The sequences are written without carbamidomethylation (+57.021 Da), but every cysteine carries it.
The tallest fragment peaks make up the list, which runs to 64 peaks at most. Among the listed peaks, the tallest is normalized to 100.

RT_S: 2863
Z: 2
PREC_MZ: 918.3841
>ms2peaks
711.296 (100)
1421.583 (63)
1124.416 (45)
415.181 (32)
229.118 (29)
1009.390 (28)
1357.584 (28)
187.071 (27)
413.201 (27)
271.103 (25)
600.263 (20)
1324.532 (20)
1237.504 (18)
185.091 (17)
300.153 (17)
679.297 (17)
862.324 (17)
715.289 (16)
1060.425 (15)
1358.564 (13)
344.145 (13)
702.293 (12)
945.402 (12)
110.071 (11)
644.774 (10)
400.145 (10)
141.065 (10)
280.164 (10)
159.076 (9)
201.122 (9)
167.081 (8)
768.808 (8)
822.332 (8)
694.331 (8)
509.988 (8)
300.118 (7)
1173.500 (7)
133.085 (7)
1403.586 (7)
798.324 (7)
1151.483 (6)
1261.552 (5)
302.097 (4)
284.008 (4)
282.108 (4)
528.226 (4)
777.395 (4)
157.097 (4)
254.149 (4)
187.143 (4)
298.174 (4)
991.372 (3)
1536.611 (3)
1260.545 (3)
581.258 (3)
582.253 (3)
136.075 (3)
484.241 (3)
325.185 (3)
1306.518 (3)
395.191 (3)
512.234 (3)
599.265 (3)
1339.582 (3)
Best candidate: ADLDPSLDFM[Oxidation]DSLEHD
Conf.: 0.99
Also possible: none
Modifications: oxidation on M10
Formula: C77H114N18O32S
Error: -1.7 ppm
Share of listed intensity explained: 85%
From protein: Radial spoke head protein 9 homolog (RSPH9, Q9H1X1)
Residues: 205-220
Observed mass: 1834.754 Da
Residues the ladder does not order: A1-D2, S12-L13, H15-D16
Fragment matches: 271.103 = y2, 400.145 = y3, 600.263 = y5, 715.289 = y6, 862.324 = y7, 1009.390 = y8, 1124.416 = y9, 1237.504 = y10, 1324.532 = y11, 1421.583 = y12, 711.296 = y12++, 1536.611 = y13, 768.808 = y13++, 187.071 = b2, 300.153 = b3, 415.181 = b4, 512.234 = b5, 599.265 = b6, 582.253 = y5-H2O, 798.324 = y7-CH4SO, 991.372 = y8-H2O, 1060.425 = y9-CH4SO, 1173.500 = y10-CH4SO, 1306.518 = y11-H2O, 1357.584 = y12-CH4SO, 1403.586 = y12-H2O, 679.297 = y12-CH4SO++, 702.293 = y12-H2O++, 581.258 = b6-H2O, 159.076 = a2, 484.241 = a5, 157.097 = internal PS-CO, 167.081 = internal PS-H2O, 185.091 = internal PS, 201.122 = internal SL, 229.118 = internal DL, 280.164 = internal PSL-H2O, 282.108 = internal DPS-H2O, 298.174 = internal PSL, 300.118 = internal DPS, 344.145 = internal DLD, 413.201 = internal LDPS, 110.071 = H immonium

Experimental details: Derived from Homo sapiens. MS2 fragmentation method: HCD.